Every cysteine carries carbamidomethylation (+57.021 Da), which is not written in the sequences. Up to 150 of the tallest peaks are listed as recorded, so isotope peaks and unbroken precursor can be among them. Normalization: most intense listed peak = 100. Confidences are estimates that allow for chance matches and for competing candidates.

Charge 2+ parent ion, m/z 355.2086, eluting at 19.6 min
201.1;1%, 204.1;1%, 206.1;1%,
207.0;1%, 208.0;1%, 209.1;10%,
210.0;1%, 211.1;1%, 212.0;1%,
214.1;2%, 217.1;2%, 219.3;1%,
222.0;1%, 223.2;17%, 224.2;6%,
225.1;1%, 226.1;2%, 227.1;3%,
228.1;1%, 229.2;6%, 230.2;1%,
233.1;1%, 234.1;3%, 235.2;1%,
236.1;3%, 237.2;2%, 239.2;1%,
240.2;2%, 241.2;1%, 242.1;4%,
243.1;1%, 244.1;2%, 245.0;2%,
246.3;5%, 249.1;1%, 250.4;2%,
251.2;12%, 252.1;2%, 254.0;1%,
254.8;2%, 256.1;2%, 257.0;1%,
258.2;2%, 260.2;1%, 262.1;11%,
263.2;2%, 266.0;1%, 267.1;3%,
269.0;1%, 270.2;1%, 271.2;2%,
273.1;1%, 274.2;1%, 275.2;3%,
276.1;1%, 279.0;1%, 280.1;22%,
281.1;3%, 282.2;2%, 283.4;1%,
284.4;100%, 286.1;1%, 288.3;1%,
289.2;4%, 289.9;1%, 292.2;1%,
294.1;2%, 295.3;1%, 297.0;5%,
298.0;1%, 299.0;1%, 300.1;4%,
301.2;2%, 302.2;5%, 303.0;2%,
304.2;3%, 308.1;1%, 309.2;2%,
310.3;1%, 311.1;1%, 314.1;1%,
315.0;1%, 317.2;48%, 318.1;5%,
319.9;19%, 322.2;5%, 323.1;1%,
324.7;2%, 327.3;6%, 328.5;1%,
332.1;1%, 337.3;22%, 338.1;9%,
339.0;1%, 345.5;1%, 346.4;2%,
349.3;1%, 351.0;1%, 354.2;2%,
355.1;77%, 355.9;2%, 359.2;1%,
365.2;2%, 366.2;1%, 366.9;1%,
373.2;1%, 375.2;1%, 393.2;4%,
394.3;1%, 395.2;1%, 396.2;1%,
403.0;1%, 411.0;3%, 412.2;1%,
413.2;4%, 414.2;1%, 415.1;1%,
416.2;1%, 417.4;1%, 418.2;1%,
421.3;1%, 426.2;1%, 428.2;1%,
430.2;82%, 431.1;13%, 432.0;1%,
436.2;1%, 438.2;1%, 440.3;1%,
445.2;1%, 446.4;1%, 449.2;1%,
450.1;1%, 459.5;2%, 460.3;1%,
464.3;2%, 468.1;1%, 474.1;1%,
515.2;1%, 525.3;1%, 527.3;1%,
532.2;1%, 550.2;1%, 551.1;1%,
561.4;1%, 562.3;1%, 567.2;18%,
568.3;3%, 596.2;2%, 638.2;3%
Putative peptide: AAHLAAR (confidence 99%)
Modifications: none
Formula: C30H52N12O8
Calculated mass: 708.4031 Da
Precursor error: -0.6 ppm
Intensity explained: 49%
Observed mass: 708.403 Da
Specificity: one end was not made by the enzyme
Residues whose order the peaks leave open: A6-R7
Peaks accounted for: y2 246.3, y3 317.2, y4 430.2, y5 567.2, y5++ 284.4, y6++ 319.9, b3 280.1, b4 393.2, y3-NH3 300.1, y4-NH3 413.2, b3-H2O 262.1, b4 13C 394.3, y4-NH3 13C 414.2, y4 13C 431.1, y5 13C 568.3

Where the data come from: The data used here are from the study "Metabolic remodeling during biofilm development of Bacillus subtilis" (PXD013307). The material is from Bacillus subtilis subsp. subtilis NCIB 3610 = ATCC 6051 = DSM 10. Recorded for this sample: strain: NCIB 3610; material: pellicle biofilm cells; time: 32 h. Digested with trypsin. Method used for fragmentation: HCD. Fragment m/z values are accurate only to about 0.5.